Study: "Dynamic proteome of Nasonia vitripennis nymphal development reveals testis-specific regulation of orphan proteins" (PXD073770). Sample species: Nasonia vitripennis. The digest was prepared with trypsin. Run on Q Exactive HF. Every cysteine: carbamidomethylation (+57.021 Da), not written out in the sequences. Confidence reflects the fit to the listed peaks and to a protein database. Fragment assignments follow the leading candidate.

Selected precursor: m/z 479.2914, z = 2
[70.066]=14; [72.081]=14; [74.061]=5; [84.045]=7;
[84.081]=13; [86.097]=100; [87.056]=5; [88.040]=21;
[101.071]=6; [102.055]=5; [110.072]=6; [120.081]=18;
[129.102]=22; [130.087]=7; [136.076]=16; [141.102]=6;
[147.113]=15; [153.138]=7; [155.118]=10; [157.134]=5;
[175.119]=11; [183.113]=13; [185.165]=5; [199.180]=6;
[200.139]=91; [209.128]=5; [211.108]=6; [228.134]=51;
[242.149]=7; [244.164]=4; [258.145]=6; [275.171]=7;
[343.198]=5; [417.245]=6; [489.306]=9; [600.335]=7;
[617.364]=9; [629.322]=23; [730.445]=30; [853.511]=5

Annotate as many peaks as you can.
74.06  immonium T
84.05  immonium Q-NH3
84.08  immonium K-NH3
86.10  immonium L/I
87.06  a1+
101.07  immonium Q
129.10  y1-H2O+
130.09  y1-NH3+
147.11  y1+
200.14  a2+
211.11  b2-NH3+
228.13  b2+
242.15  int(LQ)
258.15  y2-NH3+
275.17  y2+
343.20  int(LQT)
489.31  y4+
600.34  y5-NH3+
617.36  y5+
730.45  y6+

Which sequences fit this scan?
NILQTLQK
Estimated confidence: firm, 99%